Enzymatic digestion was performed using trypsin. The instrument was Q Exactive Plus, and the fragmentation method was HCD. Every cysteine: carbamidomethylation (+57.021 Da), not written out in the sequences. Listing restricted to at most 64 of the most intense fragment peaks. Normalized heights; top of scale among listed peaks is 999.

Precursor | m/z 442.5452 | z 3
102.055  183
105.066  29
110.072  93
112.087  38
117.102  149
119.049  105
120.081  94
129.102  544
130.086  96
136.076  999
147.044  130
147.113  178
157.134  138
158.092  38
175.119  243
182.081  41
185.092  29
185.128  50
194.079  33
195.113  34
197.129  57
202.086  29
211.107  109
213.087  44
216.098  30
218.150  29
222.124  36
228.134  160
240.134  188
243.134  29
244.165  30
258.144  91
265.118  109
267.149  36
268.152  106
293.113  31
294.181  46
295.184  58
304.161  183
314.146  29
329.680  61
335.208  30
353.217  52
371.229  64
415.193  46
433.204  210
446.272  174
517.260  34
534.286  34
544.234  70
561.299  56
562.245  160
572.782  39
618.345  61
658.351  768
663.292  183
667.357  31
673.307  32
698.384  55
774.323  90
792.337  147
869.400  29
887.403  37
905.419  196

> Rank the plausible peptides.
YEKLETEEER - very strong, 99%

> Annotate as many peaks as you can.
102.06	imm(E)
112.09	imm(R-NH3)
136.08	imm(Y)
158.09	y(1)-NH3
175.12	y(1)
211.11	b(3)^2
240.13	int. EK-H2O
243.13	int. LE
258.14	int. EK
265.12	a(2)
293.11	b(2)
304.16	y(2)
353.22	int. EKL-H2O
371.23	int. EKL
415.19	y(3)-H2O
433.20	y(3)
517.26	y(8)^2
534.29	b(4)
544.23	y(4)-H2O
562.25	y(4)
572.78	y(9)-H2O^2
663.29	y(5)
774.32	y(6)-H2O
792.34	y(6)
887.40	y(7)-H2O
905.42	y(7)

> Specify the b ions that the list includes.
b2, b3 and b4.